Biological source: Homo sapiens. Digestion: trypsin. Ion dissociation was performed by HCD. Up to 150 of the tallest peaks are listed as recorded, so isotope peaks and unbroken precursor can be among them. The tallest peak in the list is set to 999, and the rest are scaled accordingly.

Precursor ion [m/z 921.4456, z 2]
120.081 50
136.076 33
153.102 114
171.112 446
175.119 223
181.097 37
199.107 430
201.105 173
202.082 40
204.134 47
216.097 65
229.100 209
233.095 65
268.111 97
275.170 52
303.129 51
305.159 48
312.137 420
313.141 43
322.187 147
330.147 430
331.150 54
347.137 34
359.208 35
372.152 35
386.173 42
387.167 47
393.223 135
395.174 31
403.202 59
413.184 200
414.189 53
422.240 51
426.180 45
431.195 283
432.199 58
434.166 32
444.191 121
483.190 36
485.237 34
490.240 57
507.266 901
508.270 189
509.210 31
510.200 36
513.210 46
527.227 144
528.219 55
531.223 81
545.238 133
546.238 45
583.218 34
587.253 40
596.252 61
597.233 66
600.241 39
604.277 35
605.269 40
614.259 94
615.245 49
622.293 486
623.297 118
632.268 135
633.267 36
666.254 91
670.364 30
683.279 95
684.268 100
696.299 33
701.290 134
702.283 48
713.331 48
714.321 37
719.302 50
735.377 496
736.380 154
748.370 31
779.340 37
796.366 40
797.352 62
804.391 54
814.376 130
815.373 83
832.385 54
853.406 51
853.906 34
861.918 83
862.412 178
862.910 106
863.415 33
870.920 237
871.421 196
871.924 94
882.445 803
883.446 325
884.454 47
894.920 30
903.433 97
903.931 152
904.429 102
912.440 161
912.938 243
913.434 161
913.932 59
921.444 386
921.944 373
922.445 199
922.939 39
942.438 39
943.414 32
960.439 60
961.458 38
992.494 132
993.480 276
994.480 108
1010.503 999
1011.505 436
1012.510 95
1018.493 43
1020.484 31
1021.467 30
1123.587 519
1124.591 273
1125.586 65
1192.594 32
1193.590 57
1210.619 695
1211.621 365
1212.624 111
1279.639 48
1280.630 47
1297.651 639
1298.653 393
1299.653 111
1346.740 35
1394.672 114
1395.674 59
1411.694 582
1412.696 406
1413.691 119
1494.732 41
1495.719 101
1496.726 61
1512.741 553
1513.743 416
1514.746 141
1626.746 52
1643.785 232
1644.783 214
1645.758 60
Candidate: TPMTNSSIQFLDNAFR [almost certain]
Elemental formula: C80H124N22O26S | Monoisotopic mass: 1840.8778 Da | Precursor error: -0.6 ppm | Intensity explained: 89% | Bond coverage: 15 of 15 | Protein match: N-acetylglucosamine-6-sulfatase (GNS, P15586) | Taxon: Homo sapiens | Observed mass: 1840.877 Da | Order not fixed by the main ion series: none
Peak annotations: immonium F 120.081 | a2+ 171.112 | y1+ 175.119 | b2-H2O+ 181.097 | b2+ 199.107 | internal-PM-CO 201.105 | internal-NS 202.082 | internal-TN 216.097 | internal-PM 229.100 | internal-MT 233.095 | internal-TNS 303.129 | y2-NH3+ 305.159 | b3-H2O+ 312.137 | b3-H2O+ isotope 313.141 | y2+ 322.187 | b3+ 330.147 | b3+ isotope 331.150 | internal-MTN 347.137 | y3+ 393.223 | a4+ 403.202 | b4-H2O+ 413.184 | b4-H2O+ isotope 414.189 | b4+ 431.195 | b4+ isotope 432.199 | internal-PMTN 444.191 | y4-NH3+ 490.240 | y4+ 507.266 | y4+ isotope 508.270 | b5-H2O+ 527.227 | internal-PMTNS 531.223 | b5+ 545.238 | b5+ isotope 546.238 | y5-H2O+ 604.277 | y5-NH3+ 605.269 | b6-H2O+ 614.259 | b6-NH3+ 615.245 | y5+ 622.293 | y5+ isotope 623.297 | b6+ 632.268 | b6+ isotope 633.267 | b7-H2O+ 701.290 | b7+ 719.302 | y6+ 735.377 | y6+ isotope 736.380 | a8+ 804.391 | b8-H2O+ 814.376 | b8-H2O+ isotope 815.373 | b8+ 832.385 | y15-H2O++ 861.918 | y15-NH3++ 862.412 | y15-NH3++ isotope 862.910 | y15-NH3++ 2nd isotope 863.415 | y15++ 870.920 | y15++ isotope 871.421 | y15++ 2nd isotope 871.924 | y7+ 882.445 | y7+ isotope 883.446 | y7+ 2nd isotope 884.454 | p-H2O++ 912.440 | p-NH3++ 912.938 | p-NH3++ isotope 913.434 | p-NH3++ 2nd isotope 913.932 | p++ 921.444 | p++ isotope 921.944 | p++ 2nd isotope 922.445 | p++ 3rd isotope 922.939 | b9-H2O+ 942.438 | b9-NH3+ 943.414 | b9+ 960.439 | y8-H2O+ 992.494 | y8-NH3+ 993.480 | y8-NH3+ isotope 994.480 | y8+ 1010.503 | y8+ isotope 1011.505 | y8+ 2nd isotope 1012.510 | y9+ 1123.587 | y9+ isotope 1124.591 | y9+ 2nd isotope 1125.586 | y10-NH3+ 1193.590 | y10+ 1210.619 | y10+ isotope 1211.621 | y10+ 2nd isotope 1212.624 | y11-H2O+ 1279.639 | y11+ 1297.651 | y11+ isotope 1298.653 | y11+ 2nd isotope 1299.653 | y12-NH3+ 1394.672 | y12-NH3+ isotope 1395.674 | y12+ 1411.694 | y12+ isotope 1412.696 | y12+ 2nd isotope 1413.691 | y13-H2O+ 1494.732 | y13-NH3+ 1495.719 | y13-NH3+ isotope 1496.726 | y13+ 1512.741 | y13+ isotope 1513.743 | y13+ 2nd isotope 1514.746 | y14-NH3+ 1626.746 | y14+ 1643.785 | y14+ isotope 1644.783